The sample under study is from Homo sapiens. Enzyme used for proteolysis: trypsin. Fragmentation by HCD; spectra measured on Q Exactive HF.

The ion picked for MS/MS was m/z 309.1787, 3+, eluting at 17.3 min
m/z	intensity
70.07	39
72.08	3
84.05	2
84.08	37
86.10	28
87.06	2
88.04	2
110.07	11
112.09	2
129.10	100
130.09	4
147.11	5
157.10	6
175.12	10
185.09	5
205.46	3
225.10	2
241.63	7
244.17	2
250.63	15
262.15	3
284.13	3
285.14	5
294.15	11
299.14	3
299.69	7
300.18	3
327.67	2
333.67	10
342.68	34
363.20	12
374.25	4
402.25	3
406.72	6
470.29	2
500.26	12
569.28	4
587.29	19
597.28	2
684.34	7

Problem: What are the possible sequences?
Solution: LKPSHTSR
Probability correct: 99%

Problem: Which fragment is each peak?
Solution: {"immonium P": 70.07, "immonium K-NH3": 84.08, "immonium L/I": 86.10, "immonium H": 110.07, "immonium R-NH3": 112.09, "int(PS-CO)": 157.10, "y1": 175.12, "int(PS)": 185.09, "int(SH)": 225.10, "y4-H2O 2+": 241.63, "y4 2+": 250.63, "y2": 262.15, "y5-H2O 2+": 285.14, "y5 2+": 294.15, "y6-H2O 2+": 333.67, "y6 2+": 342.68, "y3": 363.20, "y7 2+": 406.72, "y4": 500.26, "y5-H2O": 569.28, "y5": 587.29, "y6": 684.34}

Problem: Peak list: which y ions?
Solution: y1, y2, y3, y4, y5, y6 and y7.